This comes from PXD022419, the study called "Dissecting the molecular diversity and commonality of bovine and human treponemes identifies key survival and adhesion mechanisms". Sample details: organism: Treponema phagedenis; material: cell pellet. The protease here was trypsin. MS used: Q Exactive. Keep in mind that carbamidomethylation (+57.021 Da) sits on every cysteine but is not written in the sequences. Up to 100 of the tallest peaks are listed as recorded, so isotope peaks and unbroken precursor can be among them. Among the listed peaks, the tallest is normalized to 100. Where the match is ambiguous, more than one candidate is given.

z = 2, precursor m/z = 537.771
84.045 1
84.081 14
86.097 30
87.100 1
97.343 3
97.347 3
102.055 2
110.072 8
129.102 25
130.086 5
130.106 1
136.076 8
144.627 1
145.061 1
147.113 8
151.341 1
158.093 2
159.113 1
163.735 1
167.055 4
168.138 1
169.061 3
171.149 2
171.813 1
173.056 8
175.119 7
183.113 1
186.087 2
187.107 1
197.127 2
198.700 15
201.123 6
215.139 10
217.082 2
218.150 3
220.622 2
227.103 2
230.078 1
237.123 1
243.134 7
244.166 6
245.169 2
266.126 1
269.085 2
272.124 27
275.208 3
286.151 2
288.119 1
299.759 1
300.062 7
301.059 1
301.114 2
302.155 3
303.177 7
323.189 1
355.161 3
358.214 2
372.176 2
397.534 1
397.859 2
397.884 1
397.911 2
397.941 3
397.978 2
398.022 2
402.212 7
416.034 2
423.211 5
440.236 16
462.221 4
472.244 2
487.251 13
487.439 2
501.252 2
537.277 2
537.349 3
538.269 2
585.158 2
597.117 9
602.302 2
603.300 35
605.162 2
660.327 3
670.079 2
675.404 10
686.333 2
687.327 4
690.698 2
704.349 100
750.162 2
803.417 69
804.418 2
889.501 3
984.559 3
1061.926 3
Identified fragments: 175.119 is y1 +R, 303.177 is y2 +Q, 440.236 is y3 +H, 603.300 is y4 +Y, 302.155 is y4 2+, 704.349 is y5 +T, 803.417 is y6 +V, 402.212 is y6 2+, 173.056 is b2 +DG, 272.124 is b3 +V, 472.244 is b5 +VT, 158.093 is y1-NH3, 286.151 is y2-NH3, 423.211 is y3-NH3, 686.333 is y5-H2O, 687.327 is y5-NH3, 145.061 is a2, 183.113 is int VT-H2O, 201.123 is int VT, 266.126 is int HQ, 84.045 is immonium Q-NH3, 110.072 is immonium H, 136.076 is immonium Y, 804.418 is y6 iso1
Assignment: DGVVTYHQR
Est. probability: 99%
Runners-up: none in contention
Modified residues: none
Calculated monoisotopic mass: 1073.5254 Da
Share of listed intensity explained: 55%
Cleavages seen: 7 of 8
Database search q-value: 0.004
Source protein: Large ribosomal subunit protein bL27 (rpmA, A0A0B7GYD3)
Peptide ends: one end was not made by the enzyme